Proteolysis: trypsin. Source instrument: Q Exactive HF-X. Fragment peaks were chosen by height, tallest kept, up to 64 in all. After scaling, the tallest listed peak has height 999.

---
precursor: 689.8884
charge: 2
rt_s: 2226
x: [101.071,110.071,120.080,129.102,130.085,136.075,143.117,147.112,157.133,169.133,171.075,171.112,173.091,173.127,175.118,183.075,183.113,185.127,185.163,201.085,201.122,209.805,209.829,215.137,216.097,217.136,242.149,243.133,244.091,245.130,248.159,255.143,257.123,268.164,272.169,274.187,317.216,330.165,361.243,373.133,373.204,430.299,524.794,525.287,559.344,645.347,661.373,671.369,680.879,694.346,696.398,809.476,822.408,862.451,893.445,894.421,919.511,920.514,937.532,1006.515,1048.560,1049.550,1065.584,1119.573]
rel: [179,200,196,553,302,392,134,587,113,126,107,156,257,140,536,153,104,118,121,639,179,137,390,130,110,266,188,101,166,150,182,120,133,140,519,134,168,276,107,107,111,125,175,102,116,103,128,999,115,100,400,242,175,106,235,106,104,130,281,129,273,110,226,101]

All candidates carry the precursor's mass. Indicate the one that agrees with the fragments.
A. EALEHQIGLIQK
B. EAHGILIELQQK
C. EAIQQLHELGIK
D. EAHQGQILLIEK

Selected: C, EAIQQLHELGIK. Match counts for b and y ions: 3 for A, 3 for B, 10 for C and 2 for D.

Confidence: 0.99
Peak annotations: 101.07 -> Q immonium, 110.07 -> H immonium, 129.10 -> y1-H2O, 130.09 -> y1-NH3, 147.11 -> y1, 173.09 -> a2, 183.08 -> b2-H2O, 201.09 -> b2, 317.22 -> y3, 430.30 -> y4, 524.79 -> y9-NH3++, 559.34 -> y5, 680.88 -> precursor-H2O++, 696.40 -> y6, 809.48 -> y7, 920.51 -> y8-NH3, 937.53 -> y8, 1048.56 -> y9-NH3, 1065.58 -> y9, 1119.57 -> b10